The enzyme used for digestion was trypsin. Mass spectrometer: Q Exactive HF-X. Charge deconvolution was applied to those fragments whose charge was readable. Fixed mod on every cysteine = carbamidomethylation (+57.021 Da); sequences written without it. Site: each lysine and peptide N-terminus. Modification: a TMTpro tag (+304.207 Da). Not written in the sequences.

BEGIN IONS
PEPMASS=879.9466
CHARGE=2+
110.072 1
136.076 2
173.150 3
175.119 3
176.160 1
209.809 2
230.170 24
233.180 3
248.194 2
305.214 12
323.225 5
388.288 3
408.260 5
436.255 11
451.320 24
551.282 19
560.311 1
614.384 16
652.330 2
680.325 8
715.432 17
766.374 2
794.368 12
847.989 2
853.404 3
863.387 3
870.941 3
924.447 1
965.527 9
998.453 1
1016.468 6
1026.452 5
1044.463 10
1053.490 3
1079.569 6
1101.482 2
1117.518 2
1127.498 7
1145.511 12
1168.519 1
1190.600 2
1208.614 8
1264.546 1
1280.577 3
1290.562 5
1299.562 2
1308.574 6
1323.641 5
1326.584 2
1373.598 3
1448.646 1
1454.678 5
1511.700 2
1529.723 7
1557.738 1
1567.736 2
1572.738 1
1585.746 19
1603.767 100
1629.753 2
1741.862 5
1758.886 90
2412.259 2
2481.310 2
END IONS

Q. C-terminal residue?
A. K, lysine.

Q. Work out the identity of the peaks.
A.
  136.076 Imm-Y
  305.214 cleaved tag
  408.260 a1
  436.255 b1
  451.320 y1
  551.282 b2
  614.384 y2
  652.330 a3
  680.325 b3
  715.432 y3
  766.374 a4
  794.368 b4
  863.387 b5-18
  870.941 p-18^2
  965.527 y5
  1016.468 a6
  1026.452 b6-18
  1044.463 b6
  1079.569 y6
  1117.518 a7
  1127.498 b7-18
  1145.511 b7
  1190.600 y7-18
  1208.614 y7
  1280.577 a8
  1290.562 b8-18
  1308.574 b8
  1323.641 y8
  1758.886 p

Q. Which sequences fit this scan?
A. MDENSYTYK
Conf.: almost certain, 99%